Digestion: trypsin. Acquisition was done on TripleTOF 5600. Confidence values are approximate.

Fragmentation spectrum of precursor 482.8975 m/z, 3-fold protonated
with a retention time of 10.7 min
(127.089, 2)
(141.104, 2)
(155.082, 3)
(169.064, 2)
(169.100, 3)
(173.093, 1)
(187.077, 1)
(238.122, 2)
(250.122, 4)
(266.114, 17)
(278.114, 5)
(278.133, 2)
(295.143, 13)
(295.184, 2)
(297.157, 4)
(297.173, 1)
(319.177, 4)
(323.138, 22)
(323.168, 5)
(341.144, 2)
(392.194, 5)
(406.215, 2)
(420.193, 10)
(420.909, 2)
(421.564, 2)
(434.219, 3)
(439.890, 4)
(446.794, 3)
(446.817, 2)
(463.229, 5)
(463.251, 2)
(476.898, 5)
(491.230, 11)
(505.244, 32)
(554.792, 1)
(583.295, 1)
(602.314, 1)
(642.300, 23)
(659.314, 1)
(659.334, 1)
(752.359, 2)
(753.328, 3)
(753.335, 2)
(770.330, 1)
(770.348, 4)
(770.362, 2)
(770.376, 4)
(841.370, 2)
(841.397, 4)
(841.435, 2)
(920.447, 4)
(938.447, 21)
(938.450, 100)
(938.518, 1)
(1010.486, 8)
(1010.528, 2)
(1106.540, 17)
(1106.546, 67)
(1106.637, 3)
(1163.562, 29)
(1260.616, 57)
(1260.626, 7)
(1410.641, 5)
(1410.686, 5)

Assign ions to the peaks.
{"127.089": "internal-GP-CO", "141.104": "internal-PA-CO", "155.082": "internal-GP", "169.064": "b2-H2O", "169.100": "internal-PA", "187.077": "b2", "266.114": "b3-H2O", "297.157": "internal-PAQ", "319.177": "y3", "323.138": "b4-H2O", "323.168": "internal-PGPA", "341.144": "b4", "420.193": "b5-H2O", "434.219": "internal-PAQH", "439.890": "y14 3+", "463.229": "b10-NH3 2+", "476.898": "precursor-H2O 3+", "491.230": "b6-H2O", "505.244": "y5", "602.314": "internal-PAPAQH", "642.300": "y6", "659.314": "y14 2+", "752.359": "y7-H2O", "753.328": "y7-NH3", "770.348": "y7", "841.397": "y8", "920.447": "y9-H2O", "938.447": "y9", "1106.540": "y11", "1163.562": "y12", "1260.616": "y13"}

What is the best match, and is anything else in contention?
EGPGPAPAQHGEGSR (near certain, 99%)